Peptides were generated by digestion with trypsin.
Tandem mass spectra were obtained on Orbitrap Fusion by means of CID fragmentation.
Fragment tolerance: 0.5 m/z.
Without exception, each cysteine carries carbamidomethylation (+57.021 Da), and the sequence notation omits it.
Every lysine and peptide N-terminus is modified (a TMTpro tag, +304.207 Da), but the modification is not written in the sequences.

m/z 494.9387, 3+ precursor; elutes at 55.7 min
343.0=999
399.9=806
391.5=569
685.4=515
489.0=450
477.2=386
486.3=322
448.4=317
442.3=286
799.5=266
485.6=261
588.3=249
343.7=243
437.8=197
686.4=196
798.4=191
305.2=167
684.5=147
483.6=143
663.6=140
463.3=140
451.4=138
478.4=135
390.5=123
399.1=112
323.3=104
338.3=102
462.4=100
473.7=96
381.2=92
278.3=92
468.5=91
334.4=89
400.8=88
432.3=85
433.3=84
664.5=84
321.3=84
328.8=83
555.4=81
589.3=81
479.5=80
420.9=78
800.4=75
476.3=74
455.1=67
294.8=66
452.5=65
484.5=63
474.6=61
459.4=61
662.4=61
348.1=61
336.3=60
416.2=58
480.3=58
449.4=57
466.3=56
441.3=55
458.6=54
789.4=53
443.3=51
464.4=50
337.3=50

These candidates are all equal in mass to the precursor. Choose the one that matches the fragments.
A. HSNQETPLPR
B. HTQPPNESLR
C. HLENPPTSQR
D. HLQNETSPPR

Result: C, HLENPPTSQR.

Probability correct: 95%
Fragment matches: 278.3 -> b2^2 | 294.8 -> y5^2 | 343.0 -> b3^2 or y6^2 | 399.9 -> b4^2 | 442.3 -> b1 | 443.3 -> b1 iso1 | 448.4 -> b5^2 | 489.0 -> prec-H2O^3 | 555.4 -> b2 | 588.3 -> y5 | 589.3 -> y5 iso1 | 684.5 -> b3 | 685.4 -> y6 | 686.4 -> y6 iso1 | 798.4 -> b4 | 799.5 -> y7 | 800.4 -> y7 iso1